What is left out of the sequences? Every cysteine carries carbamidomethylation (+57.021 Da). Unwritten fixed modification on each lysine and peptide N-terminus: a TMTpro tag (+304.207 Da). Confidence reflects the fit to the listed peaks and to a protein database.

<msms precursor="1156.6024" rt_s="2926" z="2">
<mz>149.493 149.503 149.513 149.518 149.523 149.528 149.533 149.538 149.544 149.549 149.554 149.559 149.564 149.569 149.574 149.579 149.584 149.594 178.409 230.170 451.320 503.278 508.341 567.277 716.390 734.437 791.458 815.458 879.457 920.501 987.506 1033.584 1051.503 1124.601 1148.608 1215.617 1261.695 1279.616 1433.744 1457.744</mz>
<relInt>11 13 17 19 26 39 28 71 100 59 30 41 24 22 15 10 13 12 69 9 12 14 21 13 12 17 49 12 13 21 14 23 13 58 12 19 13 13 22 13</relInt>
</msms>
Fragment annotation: 451.320 is y1 +K, 508.341 is y2 +G, 734.437 is y4 +PE, 791.458 is y5 +G, 920.501 is y6 +E, 1033.584 is y7 +I, 1148.608 is y8 +D, 1261.695 is y9 +I, 1433.744 is y11 +GD, 567.277 is b2 +M[Oxidation]D, 879.457 is b5 +VNV, 1051.503 is b7 +GD, 1279.616 is b9 +ID, 503.278 is b2-CH4SO, 716.390 is b4-CH4SO, 815.458 is b5-CH4SO, 987.506 is b7-CH4SO, 1215.617 is b9-CH4SO, 1457.744 is b11-CH4SO, 1124.601 is precursor-CH4SO 2+
Shortlist: {"M[Oxidation]DVNVGDIDIEGPEGK": "confident"}
Elemental formula: C86[13C]14H164N20[15N]4O35S
Calculated monoisotopic mass: 2311.1863 Da
Error: +1.7 ppm
Bonds covered: 10 of 15
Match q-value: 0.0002
Species: Homo sapiens

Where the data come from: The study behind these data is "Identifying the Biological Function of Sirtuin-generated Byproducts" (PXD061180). The sample was taken from Homo sapiens. Sample details: strain: HCT116; material: cell lysate; extract: soluble fraction after 48-58 °C heat gradient; multiplexed treatments: water control, O-acetyl-ADP-ribose, ADP-ribose, nicotinamide, NAD, AMP (1 mM each). The digestion used trypsin. Fragment spectra were generated by HCD and measured on Orbitrap Fusion Lumos.